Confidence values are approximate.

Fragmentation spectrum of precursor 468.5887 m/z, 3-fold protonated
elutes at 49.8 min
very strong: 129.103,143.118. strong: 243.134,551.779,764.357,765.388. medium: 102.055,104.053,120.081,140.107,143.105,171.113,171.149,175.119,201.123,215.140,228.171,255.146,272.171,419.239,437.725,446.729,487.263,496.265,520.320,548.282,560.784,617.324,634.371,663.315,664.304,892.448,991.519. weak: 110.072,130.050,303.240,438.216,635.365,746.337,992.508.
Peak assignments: 143.118 = a_2; 764.357 = y_6; 551.779 = y_9-H2O 2+; 243.134 = int. IE; 171.113 = b_2; 892.448 = y_7; 446.729 = y_7 2+; 617.324 = y_10 2+; 548.282 = y_4; 496.265 = y_8 2+; 175.119 = y_1; 560.784 = y_9 2+; 215.140 = int. IE-CO; 663.315 = y_5; 120.081 = imm F; 228.171 = int. VK; 272.171 = y_2; 991.519 = y_8; 419.239 = y_3; 255.146 = y_2-NH3; 102.055 = imm E; 487.263 = y_8-H2O 2+; 437.725 = y_7-H2O 2+; 746.337 = y_6-H2O; 438.216 = y_7-NH3 2+
Plausible peptides:
#1 GLIEVKTDEFPR, probability 99%
Explained intensity: 70%; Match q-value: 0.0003; From protein: Acetyl-CoA acetyltransferase, cytosolic (ACAT2, Q9BWD1); Protein's organism: Homo sapiens

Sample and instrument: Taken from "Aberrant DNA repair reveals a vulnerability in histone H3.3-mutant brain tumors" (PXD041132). Biological source: Homo sapiens. Recorded for this sample: strain: U2OS; material: cells (histone gel bands from total extract). The protein sample was treated with trypsin for digestion. Fragmentation was carried out by HCD, with Q Exactive HF as the instrument.